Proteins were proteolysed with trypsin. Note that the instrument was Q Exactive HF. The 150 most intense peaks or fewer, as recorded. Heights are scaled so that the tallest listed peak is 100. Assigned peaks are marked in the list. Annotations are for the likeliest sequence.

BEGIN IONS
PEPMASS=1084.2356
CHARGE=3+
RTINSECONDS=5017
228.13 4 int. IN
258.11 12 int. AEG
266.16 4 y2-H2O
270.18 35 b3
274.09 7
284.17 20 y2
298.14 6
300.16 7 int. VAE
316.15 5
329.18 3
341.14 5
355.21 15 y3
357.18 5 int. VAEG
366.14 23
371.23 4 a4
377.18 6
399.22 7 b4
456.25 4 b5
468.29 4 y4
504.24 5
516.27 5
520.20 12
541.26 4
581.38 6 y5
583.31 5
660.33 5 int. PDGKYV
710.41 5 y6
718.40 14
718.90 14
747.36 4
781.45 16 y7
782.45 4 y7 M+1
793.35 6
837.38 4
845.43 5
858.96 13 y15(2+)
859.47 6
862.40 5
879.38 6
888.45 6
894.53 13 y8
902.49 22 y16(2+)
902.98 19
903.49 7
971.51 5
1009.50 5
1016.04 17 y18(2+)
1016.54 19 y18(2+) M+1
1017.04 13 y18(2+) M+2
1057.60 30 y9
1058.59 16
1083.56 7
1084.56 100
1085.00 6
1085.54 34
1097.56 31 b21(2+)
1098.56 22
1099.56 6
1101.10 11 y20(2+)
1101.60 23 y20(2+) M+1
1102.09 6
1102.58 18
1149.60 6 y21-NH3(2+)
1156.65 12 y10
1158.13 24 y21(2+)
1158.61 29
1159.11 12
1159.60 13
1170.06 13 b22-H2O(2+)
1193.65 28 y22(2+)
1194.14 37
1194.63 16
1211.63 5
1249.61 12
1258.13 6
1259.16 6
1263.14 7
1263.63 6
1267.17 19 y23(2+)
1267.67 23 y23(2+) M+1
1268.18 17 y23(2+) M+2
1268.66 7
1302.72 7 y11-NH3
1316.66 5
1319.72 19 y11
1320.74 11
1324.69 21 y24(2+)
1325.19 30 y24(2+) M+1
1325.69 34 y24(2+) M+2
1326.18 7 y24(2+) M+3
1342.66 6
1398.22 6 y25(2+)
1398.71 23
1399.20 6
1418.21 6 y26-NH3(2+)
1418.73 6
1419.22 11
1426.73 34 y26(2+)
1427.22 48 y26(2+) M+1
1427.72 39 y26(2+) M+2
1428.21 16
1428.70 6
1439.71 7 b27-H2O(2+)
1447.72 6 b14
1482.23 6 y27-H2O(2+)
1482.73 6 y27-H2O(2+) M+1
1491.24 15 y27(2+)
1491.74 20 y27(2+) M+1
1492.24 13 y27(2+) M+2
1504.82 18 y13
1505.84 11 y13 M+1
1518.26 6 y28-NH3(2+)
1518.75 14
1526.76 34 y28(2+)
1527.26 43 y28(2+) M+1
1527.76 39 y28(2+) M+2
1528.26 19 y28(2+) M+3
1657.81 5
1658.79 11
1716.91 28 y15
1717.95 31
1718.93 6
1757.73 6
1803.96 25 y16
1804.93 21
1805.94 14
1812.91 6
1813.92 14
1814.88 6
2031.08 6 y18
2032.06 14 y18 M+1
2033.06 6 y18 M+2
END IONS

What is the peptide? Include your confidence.
VVAEGFDFANGINISPDGKYVYIAELLAHK
Probability correct: 0.99

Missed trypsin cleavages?
1 missed: after K19.

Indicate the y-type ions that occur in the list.
y2, y3, y4, y5, y6, y7, y8, y9, y10, y11, y13, y15, y16, y18, y20, y21, y22, y23, y24, y25, y26, y27 and y28.